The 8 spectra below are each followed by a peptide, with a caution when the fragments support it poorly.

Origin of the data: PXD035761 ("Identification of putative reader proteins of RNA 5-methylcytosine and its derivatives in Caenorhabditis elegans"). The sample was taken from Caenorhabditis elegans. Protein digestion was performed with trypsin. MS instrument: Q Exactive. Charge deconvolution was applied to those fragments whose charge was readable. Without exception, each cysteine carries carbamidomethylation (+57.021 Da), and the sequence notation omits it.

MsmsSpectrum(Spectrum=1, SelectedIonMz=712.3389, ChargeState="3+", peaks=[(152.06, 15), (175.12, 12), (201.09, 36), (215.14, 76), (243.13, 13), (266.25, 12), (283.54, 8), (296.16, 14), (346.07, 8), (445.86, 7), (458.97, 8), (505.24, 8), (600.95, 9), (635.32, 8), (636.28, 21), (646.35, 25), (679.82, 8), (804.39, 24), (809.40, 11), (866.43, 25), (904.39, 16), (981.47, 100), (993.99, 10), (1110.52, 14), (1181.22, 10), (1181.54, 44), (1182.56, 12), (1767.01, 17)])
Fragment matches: 175.12 y1 +R | 866.43 y7 | 981.47 y8 +D | 1110.52 y9 +E | 1181.54 y10 +A | 600.95 y15 3+
Top hit: SVFEVLYDAEDSELTNFR as its M+1 isotope
Estimated confidence: 0.90
Backbone bonds with an ion: 6 of 17

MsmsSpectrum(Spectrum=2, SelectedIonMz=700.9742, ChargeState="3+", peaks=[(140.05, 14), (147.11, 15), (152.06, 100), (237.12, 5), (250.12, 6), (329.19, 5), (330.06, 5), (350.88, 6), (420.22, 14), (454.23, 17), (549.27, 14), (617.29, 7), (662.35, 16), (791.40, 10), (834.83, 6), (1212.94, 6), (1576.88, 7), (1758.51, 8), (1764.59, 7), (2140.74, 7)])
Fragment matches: 147.11 y1 +K | 420.22 y4 +AMA | 549.27 y5 +E | 662.35 y6 +L | 791.40 y7 +E | 454.23 b4 | 617.29 b5 +Y
Top hit: PLQDYYNDDDAELEAMAK
Estimated confidence: 0.90
Backbone bonds with an ion: 7 of 17

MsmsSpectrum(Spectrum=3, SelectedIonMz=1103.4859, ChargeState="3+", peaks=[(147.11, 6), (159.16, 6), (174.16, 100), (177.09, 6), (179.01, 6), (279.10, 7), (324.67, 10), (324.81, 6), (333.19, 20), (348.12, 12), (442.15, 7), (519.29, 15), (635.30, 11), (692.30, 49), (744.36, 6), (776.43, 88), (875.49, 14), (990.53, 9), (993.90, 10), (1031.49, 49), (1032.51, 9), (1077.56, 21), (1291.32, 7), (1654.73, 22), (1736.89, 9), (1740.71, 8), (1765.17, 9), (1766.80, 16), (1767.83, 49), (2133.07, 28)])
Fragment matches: 333.19 y3 +SAR | 519.29 y5 +SV | 776.43 y8 +GSL | 875.49 y9 +V | 990.53 y10 +D | 1077.56 y11 +S | 279.10 b2 +DY | 692.30 b5 +REQ | 1031.49 b8 +PEL | 1740.71 b14
Top hit: DYREQPELDQYSESGMDDASDVGSLSVSAR as its M+2 isotope
Estimated confidence: 0.90
Backbone bonds with an ion: 10 of 29

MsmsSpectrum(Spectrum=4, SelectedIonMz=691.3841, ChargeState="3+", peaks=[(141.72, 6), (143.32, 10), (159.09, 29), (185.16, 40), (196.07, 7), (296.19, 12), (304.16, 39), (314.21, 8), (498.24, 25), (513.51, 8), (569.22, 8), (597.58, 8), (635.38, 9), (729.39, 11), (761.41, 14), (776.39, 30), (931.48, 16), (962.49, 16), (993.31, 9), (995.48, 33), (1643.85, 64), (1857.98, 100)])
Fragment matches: 304.16 y2 +ER | 729.39 y12 2+ | 1643.85 y13 +W | 1857.98 y15 +TL | 314.21 b3 +VIT | 296.19 b3-H2O | 185.16 a2 | 159.09 Imm-W
Top hit: VITLWYRPPELLLGDER as its M+2 isotope
Estimated confidence: 0.55

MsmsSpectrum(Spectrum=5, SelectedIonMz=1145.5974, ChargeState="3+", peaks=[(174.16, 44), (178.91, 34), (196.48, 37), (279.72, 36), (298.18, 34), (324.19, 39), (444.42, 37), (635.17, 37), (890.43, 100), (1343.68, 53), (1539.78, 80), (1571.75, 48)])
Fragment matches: 890.43 y8 | 1343.68 y13 | 1539.78 y15 +PV | 1571.75 b15 | 298.18 int VTP
Top hit: RAADNSNYVTPVPSVPILPVPDGLAPSTSSQQR as its M+1 isotope
Estimated confidence: 0.60

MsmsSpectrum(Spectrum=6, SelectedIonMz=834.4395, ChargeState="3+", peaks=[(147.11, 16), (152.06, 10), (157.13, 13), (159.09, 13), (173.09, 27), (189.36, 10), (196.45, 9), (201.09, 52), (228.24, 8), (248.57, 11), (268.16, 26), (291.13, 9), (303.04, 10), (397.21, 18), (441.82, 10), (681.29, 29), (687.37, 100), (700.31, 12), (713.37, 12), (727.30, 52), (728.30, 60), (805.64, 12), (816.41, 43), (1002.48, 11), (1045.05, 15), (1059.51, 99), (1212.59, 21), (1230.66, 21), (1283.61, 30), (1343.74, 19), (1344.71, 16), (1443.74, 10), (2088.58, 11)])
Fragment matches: 147.11 y1 +K | 687.37 y7 | 816.41 y8 +E | 1002.48 y9 +W | 1059.51 y10 +G | 201.09 b2 +EA | 1230.66 b12 | 1343.74 b13 +I | 397.21 b4-H2O | 173.09 a2 | 159.09 Imm-W
Top hit: EALTFIIRN(+0.98)GGGIVGWEGGPTDLK
Estimated confidence: 0.90
Backbone bonds with an ion: 8 of 23

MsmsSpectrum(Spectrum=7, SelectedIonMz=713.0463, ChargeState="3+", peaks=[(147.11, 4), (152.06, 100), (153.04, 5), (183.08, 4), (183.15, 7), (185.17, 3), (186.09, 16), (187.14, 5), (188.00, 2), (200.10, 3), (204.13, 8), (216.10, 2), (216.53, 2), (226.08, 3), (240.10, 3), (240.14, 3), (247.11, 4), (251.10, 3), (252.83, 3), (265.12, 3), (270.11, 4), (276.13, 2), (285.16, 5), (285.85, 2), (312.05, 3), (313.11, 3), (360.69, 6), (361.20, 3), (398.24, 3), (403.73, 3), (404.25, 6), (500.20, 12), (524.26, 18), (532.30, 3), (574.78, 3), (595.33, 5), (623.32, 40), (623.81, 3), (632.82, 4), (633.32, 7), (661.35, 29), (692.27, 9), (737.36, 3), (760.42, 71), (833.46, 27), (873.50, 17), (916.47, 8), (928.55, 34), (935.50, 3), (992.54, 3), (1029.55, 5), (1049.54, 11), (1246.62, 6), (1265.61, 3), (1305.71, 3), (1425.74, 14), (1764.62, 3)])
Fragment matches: 147.11 y1 +K | 204.13 y2 +G | 404.25 y4 +SL | 532.30 y5 +Q | 661.35 y6 +E | 760.42 y7 +V | 873.50 y8 +I | 524.26 b5 | 623.32 b6 +V | 360.69 b7 2+ +P | 833.46 b8 +I | 1049.54 b10 +TD | 632.82 b12 2+ +NT | 1246.62 b12-H2O | 623.81 b12-H2O 2+ | 595.33 a6 | 216.10 int NT
Top hit: VD(-18.01)GNRVPITDNTIVEQSLGK
Estimated confidence: 0.85
Backbone bonds with an ion: 12 of 19

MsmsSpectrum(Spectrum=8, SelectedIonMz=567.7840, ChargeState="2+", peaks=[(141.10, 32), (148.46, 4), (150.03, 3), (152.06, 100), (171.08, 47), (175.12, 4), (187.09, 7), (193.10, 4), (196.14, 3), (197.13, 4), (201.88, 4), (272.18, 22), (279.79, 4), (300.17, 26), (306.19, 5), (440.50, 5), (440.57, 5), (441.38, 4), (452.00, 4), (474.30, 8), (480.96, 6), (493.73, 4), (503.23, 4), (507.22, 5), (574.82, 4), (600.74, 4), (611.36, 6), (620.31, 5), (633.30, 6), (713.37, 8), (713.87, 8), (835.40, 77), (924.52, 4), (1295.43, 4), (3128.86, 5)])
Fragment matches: 507.22 y4 | 620.31 y5 +L | 835.40 y7 +NT | 300.17 b2 +LW | 272.18 a2
Top hit: LWNTLAQ(+0.98)CK
Estimated confidence: 0.55